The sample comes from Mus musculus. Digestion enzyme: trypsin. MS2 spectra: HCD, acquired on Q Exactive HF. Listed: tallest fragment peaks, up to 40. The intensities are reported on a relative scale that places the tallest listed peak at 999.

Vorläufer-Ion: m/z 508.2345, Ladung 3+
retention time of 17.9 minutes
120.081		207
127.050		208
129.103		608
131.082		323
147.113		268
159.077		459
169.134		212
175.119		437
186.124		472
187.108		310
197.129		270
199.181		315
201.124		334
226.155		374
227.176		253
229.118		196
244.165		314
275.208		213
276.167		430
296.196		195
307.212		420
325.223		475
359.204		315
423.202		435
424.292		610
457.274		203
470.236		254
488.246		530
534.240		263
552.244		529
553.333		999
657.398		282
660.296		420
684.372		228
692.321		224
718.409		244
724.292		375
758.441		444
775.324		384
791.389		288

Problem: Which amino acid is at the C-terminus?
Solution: The residue is arginine (R).

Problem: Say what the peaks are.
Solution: 175.119 -> y1 +R, 276.167 -> y2 +T, 423.202 -> y3 +M(+15.99), 552.244 -> y4 +E, 724.292 -> y6 +GD, 226.155 -> b2 +KP, 325.223 -> b3 +V, 424.292 -> b4 +V, 553.333 -> b5 +E, 684.372 -> b6 +M, 359.204 -> y3-CH4SO, 488.246 -> y4-CH4SO, 660.296 -> y6-CH4SO, 775.324 -> y7-CH4SO, 307.212 -> b3-H2O, 296.196 -> int. PVV

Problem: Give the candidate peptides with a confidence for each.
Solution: KPVVEMDGDEM(+15.99)TR
How sure: 0.99

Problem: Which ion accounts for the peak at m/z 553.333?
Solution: m/z 553.333 represents b5, namely the first 5 residues (KPVVE), charge 1+.